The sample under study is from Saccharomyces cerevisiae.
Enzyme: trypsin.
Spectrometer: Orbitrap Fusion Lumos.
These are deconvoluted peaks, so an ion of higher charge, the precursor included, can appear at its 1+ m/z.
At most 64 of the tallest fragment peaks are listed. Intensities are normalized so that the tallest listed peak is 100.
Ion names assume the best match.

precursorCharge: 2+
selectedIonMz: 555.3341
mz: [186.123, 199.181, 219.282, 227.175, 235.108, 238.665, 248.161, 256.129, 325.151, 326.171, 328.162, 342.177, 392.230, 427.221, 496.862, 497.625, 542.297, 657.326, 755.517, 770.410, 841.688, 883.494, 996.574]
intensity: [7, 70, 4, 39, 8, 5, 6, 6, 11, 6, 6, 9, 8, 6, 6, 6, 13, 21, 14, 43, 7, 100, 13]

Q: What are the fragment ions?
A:
| m/z | ion |
|---|---|
| 248.161 | y2 +TK |
| 542.297 | y4 +FF |
| 657.326 | y5 +D |
| 770.410 | y6 +L |
| 883.494 | y7 +L |
| 996.574 | y8 +L |
| 227.175 | b2 +LL |
| 199.181 | a2 |

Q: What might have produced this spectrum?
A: LLLLDFFTK
Confidence in the match: confident